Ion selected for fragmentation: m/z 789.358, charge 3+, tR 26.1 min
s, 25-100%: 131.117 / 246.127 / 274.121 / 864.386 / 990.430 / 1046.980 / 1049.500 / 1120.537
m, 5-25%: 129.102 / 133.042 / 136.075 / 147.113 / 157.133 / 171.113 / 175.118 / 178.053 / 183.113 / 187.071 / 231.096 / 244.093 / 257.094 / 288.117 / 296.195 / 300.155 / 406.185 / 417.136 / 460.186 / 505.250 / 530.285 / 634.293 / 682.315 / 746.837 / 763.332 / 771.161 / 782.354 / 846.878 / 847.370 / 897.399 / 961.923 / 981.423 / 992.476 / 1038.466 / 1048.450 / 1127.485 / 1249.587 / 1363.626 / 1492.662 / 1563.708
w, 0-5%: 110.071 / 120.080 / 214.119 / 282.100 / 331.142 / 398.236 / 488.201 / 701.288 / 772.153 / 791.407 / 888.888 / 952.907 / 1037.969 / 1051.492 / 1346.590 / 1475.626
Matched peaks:
175.118 → y1
406.185 → y3
505.250 → y4
634.293 → y5
763.332 → y6
864.386 → y7
992.476 → y8
1049.500 → y9
1120.537 → y10
1249.587 → y11
1363.626 → y12
682.315 → y12^2
1492.662 → y13
746.837 → y13^2
1563.708 → y14
782.354 → y14^2
846.878 → y15^2
897.399 → y16^2
961.923 → y17^2
990.430 → y18^2
1046.980 → y19^2
274.121 → b2
1346.590 → y12-NH3
1475.626 → y13-NH3
888.888 → y16-NH3^2
952.907 → y17-H2O^2
981.423 → y18-H2O^2
1037.969 → y19-H2O^2
1038.466 → y19-NH3^2
246.127 → a2
171.113 → internal-IG
187.071 → internal-GE
231.096 → internal-ET
244.093 → internal-EN
288.117 → internal-GET
300.155 → internal-IGE
331.142 → internal-C(cam)IG
460.186 → internal-C(cam)IGE
133.042 → imm C(cam)
ID: LC(cam)IGETEAENEAGKTEEVC(cam)AR
Conf.: 99%
Elemental formula: C94H156N28O39S2
Calculated mass: 2365.0526 Da
Intensity explained: 72%
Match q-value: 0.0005
Measured neutral mass: 2365.052 Da
Cleavage: one end was not made by the enzyme
Residues whose order the peaks leave open: L1-C2, C19-A20

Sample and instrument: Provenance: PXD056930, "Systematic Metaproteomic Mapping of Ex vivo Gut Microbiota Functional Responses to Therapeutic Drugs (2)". The proteins underwent trypsin digestion. Note that the data were acquired on Orbitrap Exploris 480 with HCD fragmentation.